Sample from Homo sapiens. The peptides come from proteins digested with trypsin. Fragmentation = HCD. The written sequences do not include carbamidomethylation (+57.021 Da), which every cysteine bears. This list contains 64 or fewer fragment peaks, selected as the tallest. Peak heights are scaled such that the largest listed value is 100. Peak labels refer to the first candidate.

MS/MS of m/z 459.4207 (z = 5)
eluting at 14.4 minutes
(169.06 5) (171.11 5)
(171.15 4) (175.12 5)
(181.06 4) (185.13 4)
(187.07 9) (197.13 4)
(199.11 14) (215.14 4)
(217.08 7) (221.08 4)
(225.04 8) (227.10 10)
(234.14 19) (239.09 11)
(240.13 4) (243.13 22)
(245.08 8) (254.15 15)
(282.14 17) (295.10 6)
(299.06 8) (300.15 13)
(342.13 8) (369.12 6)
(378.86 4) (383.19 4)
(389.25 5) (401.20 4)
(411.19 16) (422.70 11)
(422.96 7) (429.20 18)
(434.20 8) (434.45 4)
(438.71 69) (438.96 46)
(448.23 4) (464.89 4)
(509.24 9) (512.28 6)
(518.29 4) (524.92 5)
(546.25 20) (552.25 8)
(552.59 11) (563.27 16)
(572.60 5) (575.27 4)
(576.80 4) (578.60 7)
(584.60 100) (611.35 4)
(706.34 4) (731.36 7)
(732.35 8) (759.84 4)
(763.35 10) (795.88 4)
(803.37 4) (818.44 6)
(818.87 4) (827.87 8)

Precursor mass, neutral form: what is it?
Multiplying (m/z − 1.00728) by 5 gives a neutral mass of 2292.067 Da.

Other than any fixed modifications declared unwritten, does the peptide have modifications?
Reportable modification: yes; oxidation on M15.

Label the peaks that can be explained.
234.14 y(2), 448.23 y(7)^2+, 512.28 y(8)^2+, 576.80 y(9)^2+, 763.35 y(12)^2+, 509.24 y(12)^3+, 827.87 y(13)^2+, 552.25 y(13)^3+, 584.60 y(14)^3+, 187.07 b(2), 300.15 b(3), 429.20 b(4), 575.27 y(5)-CH4SO, 731.36 y(12)-CH4SO^2+, 795.88 y(13)-CH4SO^2+, 818.87 y(13)-H2O^2+, 169.06 b(2)-H2O, 282.14 b(3)-H2O, 411.19 b(4)-H2O, 401.20 a(4), 342.13 PED internal, 552.59 y(13)^3+ isotope

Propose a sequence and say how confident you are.
EGLELPEDEEEKKKM[Oxidation]EESK (99%)

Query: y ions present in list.
y2, y7, y8, y9, y12, y13 and y14.

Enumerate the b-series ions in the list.
b2, b3 and b4.

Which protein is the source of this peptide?
Heat shock protein HSP 90-beta (HSP90AB1, P08238), residues 539 to 557; the same sequence is also encoded elsewhere (other genes: 1).